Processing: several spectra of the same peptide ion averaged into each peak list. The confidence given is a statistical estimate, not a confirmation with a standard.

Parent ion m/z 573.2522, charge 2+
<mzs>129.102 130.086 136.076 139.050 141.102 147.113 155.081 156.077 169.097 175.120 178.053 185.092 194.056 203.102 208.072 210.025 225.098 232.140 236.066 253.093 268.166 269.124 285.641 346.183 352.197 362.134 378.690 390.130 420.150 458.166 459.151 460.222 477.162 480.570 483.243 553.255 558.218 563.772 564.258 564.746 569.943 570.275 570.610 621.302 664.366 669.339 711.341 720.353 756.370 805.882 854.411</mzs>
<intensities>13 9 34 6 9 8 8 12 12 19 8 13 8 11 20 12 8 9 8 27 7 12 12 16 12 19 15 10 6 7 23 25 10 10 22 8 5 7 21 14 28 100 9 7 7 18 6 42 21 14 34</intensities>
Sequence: Q(pyro)N(deam)YSVSHNGR
Confidence: high
Calculated mass: 1144.4897 Da; Matched intensity: 46%; Bonds covered: 8 of 9; Organism: Escherichia coli; Residues the ladder does not order: Q1-N2
Fragment matches: Y immonium = 136.076 | y1 = 175.120 | internal SH = 225.098 | y2 = 232.140 | y5 2+ = 285.641 | y3 = 346.183 | a3 = 362.134 | y7 2+ = 378.690 | b3 = 390.130 | b4-H2O = 459.151 | y8 2+ = 460.222 | b4 = 477.162 | y4 = 483.243 | b5-H2O = 558.218 | y5 = 570.275 | y6 = 669.339 | y7 = 756.370

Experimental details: Derived from Escherichia coli. Fragmentation: HCD.